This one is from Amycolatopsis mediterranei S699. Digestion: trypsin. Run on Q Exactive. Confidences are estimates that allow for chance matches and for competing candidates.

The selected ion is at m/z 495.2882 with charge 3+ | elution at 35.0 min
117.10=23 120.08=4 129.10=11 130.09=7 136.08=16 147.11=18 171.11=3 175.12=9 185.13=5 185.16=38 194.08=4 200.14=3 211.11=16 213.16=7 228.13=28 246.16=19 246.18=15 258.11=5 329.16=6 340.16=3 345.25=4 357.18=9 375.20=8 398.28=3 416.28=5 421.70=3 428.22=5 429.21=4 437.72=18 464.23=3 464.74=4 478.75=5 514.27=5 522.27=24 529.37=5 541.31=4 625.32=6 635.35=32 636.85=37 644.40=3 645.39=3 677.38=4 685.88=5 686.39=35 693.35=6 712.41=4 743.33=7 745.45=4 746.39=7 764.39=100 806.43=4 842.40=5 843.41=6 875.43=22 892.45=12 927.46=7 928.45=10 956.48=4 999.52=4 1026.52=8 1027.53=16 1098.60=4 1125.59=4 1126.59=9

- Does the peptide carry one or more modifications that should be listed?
  The answer is no.

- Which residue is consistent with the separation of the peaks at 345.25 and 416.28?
  Gap: 71.03 | Match: alanine (A) | Residue mass: 71.04

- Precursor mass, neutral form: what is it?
  With 1.00728 as the proton mass, (m/z − 1.00728) × 3 = 1482.843 Da.

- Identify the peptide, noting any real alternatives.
  IVGRDPTTDIAVVK
Est. probability: 99%

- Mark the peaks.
  y1 147.11, y2 246.18, y3 345.25, y4 416.28, y5 529.37, y6 644.40, y7 745.45, y13^2+ 685.88, b2 213.16, b5 541.31, y1-H2O 129.10, y1-NH3 130.09, y4-H2O 398.28, y13-NH3^2+ 677.38, a2 185.16
Likely also present: VQELFEAR, charge 2, m/z 496.26; its peaks: y1 175.12, b2 228.13, y2 246.16, b3 357.18, y3 375.20, y4 522.27, y5 635.35, y6 764.39, y7 892.45